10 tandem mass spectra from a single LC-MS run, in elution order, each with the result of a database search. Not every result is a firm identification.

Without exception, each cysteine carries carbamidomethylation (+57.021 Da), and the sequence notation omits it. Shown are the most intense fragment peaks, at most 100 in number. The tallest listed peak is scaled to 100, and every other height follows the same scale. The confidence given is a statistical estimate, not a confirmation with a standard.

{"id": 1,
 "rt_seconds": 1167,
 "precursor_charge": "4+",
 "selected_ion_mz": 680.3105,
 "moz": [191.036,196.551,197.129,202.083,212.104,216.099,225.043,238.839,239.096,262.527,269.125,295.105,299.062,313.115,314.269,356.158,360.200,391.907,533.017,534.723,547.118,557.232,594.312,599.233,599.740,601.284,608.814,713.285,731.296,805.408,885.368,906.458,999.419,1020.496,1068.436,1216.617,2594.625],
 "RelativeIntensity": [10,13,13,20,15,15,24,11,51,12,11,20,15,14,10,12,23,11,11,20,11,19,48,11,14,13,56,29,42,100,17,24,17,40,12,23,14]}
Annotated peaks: y3 (360.20), y5 (594.31), y7 (805.41), y8 (906.46), y9 (1020.50), y11 (1216.62), y11++ (608.81), b6 (557.23), b8 (731.30), b10 (885.37), b11 (999.42), b8-H2O (713.29), b12-H2O (1068.44), b12-H2O++ (534.72), int PV (197.13), int NS (202.08), int PN (212.10), int SQ (216.10), int PGN (269.13), int SPGN (356.16)
Leading candidate: SGSTHSSSPGNSQNSSPVNTPNPHGQR
Probability correct: 0.90
Not ruled out: none close

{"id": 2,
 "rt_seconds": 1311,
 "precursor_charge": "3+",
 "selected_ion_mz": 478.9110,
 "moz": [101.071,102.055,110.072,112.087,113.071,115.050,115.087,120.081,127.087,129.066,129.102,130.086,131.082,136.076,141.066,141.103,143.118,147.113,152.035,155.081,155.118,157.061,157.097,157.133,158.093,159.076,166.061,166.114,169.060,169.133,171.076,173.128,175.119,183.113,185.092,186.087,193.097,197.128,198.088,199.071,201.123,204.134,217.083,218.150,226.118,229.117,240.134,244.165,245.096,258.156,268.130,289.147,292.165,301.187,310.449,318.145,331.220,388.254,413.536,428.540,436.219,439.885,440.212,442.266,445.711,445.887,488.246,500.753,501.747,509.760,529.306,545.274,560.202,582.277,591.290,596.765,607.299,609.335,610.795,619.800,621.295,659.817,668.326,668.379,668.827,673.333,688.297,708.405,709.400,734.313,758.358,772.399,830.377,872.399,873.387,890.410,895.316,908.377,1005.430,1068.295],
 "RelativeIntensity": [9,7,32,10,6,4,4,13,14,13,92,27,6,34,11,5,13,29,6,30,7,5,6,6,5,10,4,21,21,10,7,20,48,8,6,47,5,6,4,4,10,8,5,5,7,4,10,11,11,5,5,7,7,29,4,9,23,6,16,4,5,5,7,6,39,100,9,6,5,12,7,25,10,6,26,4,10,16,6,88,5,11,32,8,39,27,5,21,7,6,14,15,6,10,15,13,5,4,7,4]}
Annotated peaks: y1 (175.12), y2 (331.22), y2++ (166.11), y4++ (289.15), y7 (890.41), y7++ (445.71), y8++ (509.76), y9++ (591.29), y10++ (619.80), y10+++ (413.54), y11++ (668.33), y11+++ (445.89), b2 (197.13), y1-NH3 (158.09), y7-H2O (872.40), y7-NH3 (873.39), y8-H2O++ (500.75), y10-H2O++ (610.80), y11-NH3++ (659.82), a2 (169.13), int PGY (318.15), int PSEMD (560.20), imm(E) (102.06), imm(R-NH3) (112.09), imm(Y) (136.08), y11++ M+1 (668.83)
Leading candidate: VPGYKPSEMDRR
Probability correct: 0.99
Not ruled out: none close

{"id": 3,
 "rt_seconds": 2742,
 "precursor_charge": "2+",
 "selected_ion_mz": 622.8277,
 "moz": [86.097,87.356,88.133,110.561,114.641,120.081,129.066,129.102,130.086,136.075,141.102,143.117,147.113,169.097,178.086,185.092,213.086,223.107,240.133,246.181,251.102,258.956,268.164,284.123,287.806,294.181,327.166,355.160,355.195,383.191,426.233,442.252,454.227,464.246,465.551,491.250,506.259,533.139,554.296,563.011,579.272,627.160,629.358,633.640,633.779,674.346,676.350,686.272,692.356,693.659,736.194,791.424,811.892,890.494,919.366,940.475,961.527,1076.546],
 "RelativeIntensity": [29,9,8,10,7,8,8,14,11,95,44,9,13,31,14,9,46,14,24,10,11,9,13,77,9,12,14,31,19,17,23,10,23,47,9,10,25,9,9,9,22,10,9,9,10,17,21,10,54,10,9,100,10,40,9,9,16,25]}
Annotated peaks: y4 (464.25), y5 (579.27), y6 (692.36), y7 (791.42), y8 (890.49), y9 (961.53), y10 (1076.55), b2 (169.10), b3 (284.12), b4 (355.16), b5 (454.23), y6-H2O (674.35), a2 (141.10), a4 (327.17), a5 (426.23), int PD-CO (185.09), int PD (213.09), int PDAV (383.19), imm(L/I) (86.10)
Leading candidate: APDAVVIDSTTR
Probability correct: 0.99
Not ruled out: none close

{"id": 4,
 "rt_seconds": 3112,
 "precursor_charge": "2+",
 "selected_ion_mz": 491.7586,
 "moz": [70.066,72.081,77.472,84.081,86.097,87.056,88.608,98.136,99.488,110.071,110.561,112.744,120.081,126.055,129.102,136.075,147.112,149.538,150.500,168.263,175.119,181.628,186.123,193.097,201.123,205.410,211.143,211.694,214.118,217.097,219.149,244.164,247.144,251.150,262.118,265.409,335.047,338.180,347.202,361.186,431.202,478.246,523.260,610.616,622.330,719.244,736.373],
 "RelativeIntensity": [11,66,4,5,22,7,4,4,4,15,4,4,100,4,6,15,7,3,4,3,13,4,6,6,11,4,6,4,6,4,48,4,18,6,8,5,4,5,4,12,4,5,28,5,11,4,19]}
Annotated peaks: y1 (175.12), y2 (338.18), y4 (523.26), y5 (622.33), y6 (736.37), b2 (247.14), b3 (361.19), a2 (219.15), int NV-CO (186.12), int NV (214.12), int FN (262.12), imm(V) (72.08), imm(N) (87.06), imm(F) (120.08), imm(Y) (136.08)
Leading candidate: VFNVGQYR
Probability correct: 0.99
Not ruled out: none close

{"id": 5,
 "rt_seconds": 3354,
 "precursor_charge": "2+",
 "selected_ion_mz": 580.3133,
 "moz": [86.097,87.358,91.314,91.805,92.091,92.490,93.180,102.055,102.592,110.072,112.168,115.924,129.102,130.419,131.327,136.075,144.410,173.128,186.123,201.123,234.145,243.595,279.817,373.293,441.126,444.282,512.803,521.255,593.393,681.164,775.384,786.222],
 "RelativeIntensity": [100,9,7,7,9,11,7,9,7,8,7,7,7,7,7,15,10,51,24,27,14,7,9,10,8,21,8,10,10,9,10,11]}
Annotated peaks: y2 (234.15), y4 (444.28), y7 (775.38), b2 (201.12), y1-H2O (129.10), a2 (173.13), imm(L/I) (86.10), imm(E) (102.06)
Leading candidate: ISLASDEPLSK
Probability correct: 0.90
Not ruled out: none close

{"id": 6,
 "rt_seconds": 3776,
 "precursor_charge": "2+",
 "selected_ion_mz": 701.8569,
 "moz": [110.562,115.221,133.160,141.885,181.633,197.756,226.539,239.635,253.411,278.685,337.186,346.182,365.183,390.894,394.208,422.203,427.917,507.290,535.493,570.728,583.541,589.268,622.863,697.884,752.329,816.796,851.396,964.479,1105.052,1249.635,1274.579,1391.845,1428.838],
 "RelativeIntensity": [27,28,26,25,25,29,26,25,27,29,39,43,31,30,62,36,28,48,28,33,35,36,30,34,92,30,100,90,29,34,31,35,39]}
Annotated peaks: y3 (346.18), y5 (589.27), y6 (752.33), y7 (851.40), y8 (964.48), b5-NH3 (422.20)
Leading candidate: GPNGLLVYQDNGR
Probability correct: 0.90
Not ruled out: none close

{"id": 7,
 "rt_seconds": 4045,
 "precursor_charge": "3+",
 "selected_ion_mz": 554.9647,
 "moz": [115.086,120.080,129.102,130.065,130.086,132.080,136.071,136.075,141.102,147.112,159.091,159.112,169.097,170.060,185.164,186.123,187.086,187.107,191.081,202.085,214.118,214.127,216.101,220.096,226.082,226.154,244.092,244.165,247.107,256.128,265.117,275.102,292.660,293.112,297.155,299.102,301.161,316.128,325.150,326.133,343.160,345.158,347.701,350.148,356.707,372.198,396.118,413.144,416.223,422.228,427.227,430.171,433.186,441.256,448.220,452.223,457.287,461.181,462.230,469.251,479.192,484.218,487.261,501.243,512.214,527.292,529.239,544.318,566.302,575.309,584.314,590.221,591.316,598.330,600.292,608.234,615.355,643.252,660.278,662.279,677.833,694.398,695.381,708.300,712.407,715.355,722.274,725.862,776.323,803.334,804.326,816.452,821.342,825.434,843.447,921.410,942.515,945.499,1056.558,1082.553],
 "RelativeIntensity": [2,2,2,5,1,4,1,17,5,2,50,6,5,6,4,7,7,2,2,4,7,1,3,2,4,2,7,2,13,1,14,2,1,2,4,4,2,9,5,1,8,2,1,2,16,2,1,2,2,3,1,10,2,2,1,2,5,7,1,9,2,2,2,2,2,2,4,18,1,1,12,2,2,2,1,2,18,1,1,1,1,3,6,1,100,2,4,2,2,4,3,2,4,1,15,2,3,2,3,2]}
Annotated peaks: y4 (462.23), y5 (575.31), y7 (816.45), y8 (945.50), y9 (1082.55), y10++ (591.32), y13++ (725.86), a2 (185.16)
Leading candidate: VIGPDVHEQLLSAER
Probability correct: 0.90
Not ruled out: none close
Probably mixed in: EYWENVMPASGRPK (3+), giving y1 (147.11), y2 (244.17), b2 (293.11), y4 (457.29), b3 (479.19), y5 (544.32), b4 (608.23), y6 (615.36), y7 (712.41), b5 (722.27), b6 (821.34), y8 (843.45), y9 (942.52), y10 (1056.56)

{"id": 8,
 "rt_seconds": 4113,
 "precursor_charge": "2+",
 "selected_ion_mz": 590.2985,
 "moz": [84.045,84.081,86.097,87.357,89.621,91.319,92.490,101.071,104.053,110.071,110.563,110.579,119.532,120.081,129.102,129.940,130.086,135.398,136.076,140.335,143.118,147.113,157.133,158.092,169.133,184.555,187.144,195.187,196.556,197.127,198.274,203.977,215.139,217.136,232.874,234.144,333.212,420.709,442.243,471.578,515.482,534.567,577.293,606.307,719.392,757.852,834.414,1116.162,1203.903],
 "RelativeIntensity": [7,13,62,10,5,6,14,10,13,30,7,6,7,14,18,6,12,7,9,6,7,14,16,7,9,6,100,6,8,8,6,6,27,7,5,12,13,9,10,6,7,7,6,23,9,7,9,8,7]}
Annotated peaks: y1 (147.11), y2 (234.14), y3 (333.21), y6 (606.31), y7 (719.39), y8 (834.41), b2 (215.14), y1-H2O (129.10), y1-NH3 (130.09), b2-H2O (197.13), a2 (187.14), imm(E-H2O) (84.05), imm(K-NH3) (84.08), imm(L/I) (86.10), imm(M) (104.05)
Leading candidate: TLMDISGEVSK
Probability correct: 0.99
Not ruled out: none close

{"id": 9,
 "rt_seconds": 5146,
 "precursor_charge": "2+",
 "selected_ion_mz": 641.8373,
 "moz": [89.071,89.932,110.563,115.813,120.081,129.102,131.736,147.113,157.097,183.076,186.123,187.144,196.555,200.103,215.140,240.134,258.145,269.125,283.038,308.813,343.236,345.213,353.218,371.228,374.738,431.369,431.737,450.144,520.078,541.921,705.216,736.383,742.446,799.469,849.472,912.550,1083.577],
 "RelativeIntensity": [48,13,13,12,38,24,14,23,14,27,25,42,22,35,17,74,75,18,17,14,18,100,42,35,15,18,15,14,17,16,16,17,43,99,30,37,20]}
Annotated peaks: y1 (147.11), y3 (345.21), y6 (736.38), y7 (849.47), y9 (1083.58), b2 (200.10), y1-H2O (129.10), b2-NH3 (183.08), b3-H2O (269.13), imm(F) (120.08)
Leading candidate: AQSFIYIDPTK
Probability correct: 0.99
Not ruled out: none close

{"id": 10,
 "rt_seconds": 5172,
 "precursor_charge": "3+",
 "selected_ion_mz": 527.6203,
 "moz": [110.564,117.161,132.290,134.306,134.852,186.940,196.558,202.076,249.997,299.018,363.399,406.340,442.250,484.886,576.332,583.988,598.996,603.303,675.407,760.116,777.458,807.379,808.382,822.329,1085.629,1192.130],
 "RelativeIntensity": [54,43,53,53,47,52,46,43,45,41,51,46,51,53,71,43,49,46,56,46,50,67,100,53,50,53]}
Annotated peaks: y5 (576.33), y6 (675.41), b7 (807.38)
Leading candidate: FRGPFSDVVTTNLK
Probability correct: 0.60
Not ruled out: none close

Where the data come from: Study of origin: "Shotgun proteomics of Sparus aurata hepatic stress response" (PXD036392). Sample species: Sparus aurata. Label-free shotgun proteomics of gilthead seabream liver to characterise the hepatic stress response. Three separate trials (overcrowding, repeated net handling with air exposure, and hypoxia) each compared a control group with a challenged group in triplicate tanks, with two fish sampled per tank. Sample conditions: material: liver; trial: overcrowding; time: 54 days. Protease: trypsin. MS instrument: Q Exactive.